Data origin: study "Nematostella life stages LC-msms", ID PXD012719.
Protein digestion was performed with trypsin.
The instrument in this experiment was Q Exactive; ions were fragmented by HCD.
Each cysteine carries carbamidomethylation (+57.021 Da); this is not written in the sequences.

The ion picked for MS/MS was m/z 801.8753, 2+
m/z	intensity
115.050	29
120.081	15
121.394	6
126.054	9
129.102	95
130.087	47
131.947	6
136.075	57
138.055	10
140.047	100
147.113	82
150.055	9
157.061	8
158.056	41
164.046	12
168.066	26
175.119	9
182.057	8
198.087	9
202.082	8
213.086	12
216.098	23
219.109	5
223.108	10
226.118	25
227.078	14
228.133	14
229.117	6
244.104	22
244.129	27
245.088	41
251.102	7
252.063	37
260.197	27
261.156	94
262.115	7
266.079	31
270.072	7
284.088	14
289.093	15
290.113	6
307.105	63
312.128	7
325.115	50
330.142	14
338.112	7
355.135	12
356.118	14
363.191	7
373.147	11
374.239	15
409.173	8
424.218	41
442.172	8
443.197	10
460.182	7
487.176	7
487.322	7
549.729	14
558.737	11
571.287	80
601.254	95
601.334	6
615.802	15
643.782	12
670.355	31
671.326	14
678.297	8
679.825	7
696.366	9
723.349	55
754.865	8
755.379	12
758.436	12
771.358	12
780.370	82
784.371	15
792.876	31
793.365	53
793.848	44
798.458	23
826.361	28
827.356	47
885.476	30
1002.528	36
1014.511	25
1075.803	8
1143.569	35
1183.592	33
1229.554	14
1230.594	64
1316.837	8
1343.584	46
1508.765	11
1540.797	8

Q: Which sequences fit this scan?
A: [+43.0058]-NSQSEESKVFYNK (90%)

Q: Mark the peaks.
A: 129.102 y1-H2O, 261.156 y2, 147.113 y1, 571.287 y4, 1230.594 y10, 136.075 Y immonium, 723.349 y12 2+, 793.365 parent-NH3 2+, 130.087 y1-NH3, 245.088 b2, 158.056 b1, 424.218 y3, 1143.569 y9, 670.355 y5, 885.476 y7, 244.129 y2-NH3, 216.098 internal SQ, 120.081 F immonium, 615.802 y10 2+, 227.078 b2-H2O, 356.118 b3-NH3, 355.135 b3-H2O, 373.147 b3, 198.087 internal SQ-H2O, 442.172 b4-H2O, 460.182 b4

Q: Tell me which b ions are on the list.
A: b1, b2, b3 and b4.